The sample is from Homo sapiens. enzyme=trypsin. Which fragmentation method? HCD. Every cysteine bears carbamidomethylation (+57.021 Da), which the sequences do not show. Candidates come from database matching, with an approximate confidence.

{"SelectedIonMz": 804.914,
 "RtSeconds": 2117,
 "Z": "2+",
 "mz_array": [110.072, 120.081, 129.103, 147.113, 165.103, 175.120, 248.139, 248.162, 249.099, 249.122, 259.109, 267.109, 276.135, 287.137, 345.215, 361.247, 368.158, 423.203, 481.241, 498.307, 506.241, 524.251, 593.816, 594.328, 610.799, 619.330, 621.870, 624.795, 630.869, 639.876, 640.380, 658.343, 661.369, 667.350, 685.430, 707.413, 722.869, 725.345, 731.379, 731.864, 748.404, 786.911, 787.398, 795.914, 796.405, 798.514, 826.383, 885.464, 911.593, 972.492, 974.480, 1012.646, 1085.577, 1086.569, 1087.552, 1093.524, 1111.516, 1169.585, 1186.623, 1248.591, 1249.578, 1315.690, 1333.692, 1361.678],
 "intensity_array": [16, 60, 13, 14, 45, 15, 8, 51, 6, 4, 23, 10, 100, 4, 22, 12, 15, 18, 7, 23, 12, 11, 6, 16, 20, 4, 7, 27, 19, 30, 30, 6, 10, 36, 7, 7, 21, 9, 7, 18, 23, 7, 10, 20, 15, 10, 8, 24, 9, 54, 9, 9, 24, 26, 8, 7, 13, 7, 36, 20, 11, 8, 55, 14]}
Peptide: FQFTLSHSYHITK
Confidence: 0.99
Alternative assignments: none close
Modified residues: none | Chemical formula: C76H109N19O20 | Calculated monoisotopic mass: 1607.8096 Da | Explained intensity: 68% | Precursor neutral mass: 1607.813 Da | Order taken from the database: none
Ion assignments: y1 at 147.11, y2 at 248.16, y3 at 361.25, y4 at 498.31, y5 at 661.37, y6 at 748.40, y7 at 885.46, y8 at 972.49, y9 at 1085.58, y10 at 1186.62, y10++ at 593.82, y11 at 1333.69, y11++ at 667.35, y12++ at 731.38, b2 at 276.14, b3 at 423.20, b4 at 524.25, b9 at 1111.52, b10 at 1248.59, b10++ at 624.80, b11 at 1361.68, b12++ at 731.86, y1-H2O at 129.10, y11-H2O at 1315.69, y11-H2O++ at 658.34, y12-NH3++ at 722.87, b2-NH3 at 259.11, b4-H2O at 506.24, b5-H2O at 619.33, b9-H2O at 1093.52, a2 at 248.14, parent-H2O++ at 795.91, parent-NH3++ at 796.41, FT internal at 249.12, Imm-H at 110.07, Imm-F at 120.08